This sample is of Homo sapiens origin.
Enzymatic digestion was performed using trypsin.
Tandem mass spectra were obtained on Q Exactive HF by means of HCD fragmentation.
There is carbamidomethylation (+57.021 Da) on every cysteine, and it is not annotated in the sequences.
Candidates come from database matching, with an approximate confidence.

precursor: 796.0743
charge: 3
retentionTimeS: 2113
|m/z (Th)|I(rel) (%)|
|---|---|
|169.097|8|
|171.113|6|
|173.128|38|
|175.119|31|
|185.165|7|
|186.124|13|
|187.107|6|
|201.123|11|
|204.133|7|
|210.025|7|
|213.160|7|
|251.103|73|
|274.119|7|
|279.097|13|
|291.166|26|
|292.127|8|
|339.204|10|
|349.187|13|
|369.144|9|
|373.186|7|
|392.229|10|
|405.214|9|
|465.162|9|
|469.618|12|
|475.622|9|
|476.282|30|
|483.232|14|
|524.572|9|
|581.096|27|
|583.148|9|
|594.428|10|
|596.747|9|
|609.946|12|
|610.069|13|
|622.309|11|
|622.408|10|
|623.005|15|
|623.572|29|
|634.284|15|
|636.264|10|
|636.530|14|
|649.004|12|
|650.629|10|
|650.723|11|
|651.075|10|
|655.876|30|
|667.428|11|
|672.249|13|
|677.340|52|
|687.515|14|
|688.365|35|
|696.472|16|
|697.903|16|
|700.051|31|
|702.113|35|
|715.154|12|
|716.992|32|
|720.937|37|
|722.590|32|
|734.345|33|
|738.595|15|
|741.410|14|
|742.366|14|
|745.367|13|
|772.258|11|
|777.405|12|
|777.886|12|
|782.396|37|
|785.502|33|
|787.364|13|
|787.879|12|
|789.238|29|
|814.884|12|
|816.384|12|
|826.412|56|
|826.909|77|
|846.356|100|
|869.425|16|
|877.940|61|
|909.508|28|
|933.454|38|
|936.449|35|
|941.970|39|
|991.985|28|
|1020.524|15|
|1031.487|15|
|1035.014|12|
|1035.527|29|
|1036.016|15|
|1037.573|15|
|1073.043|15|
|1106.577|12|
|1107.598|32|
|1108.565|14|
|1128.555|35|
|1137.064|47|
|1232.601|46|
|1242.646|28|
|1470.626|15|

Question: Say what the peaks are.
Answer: [(291.166, "y(3) +GSK"), (634.284, "y(6) +NND"), (846.356, "y(8) +PD"), (1031.487, "y(10) +GK"), (877.940, "y(16)^2"), (941.970, "y(17)^2 +Q"), (1035.014, "y(19)^2 +SV"), (1108.565, "y(20)^2 +F"), (1137.064, "y(21)^2 +G"), (171.113, "b(2) +IG"), (405.214, "b(4) +FS"), (1242.646, "b(11)"), (869.425, "y(16)-NH3^2"), (933.454, "y(17)-NH3^2"), (1128.555, "y(21)-NH3^2"), (826.412, "b(8)-H2O"), (274.119, "int. GFS-H2O"), (292.127, "int. GFS")]

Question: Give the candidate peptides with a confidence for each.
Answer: IGFSVQPDRLELGKPDNNDGSK
Match confidence: very strong
Alternatives: nothing close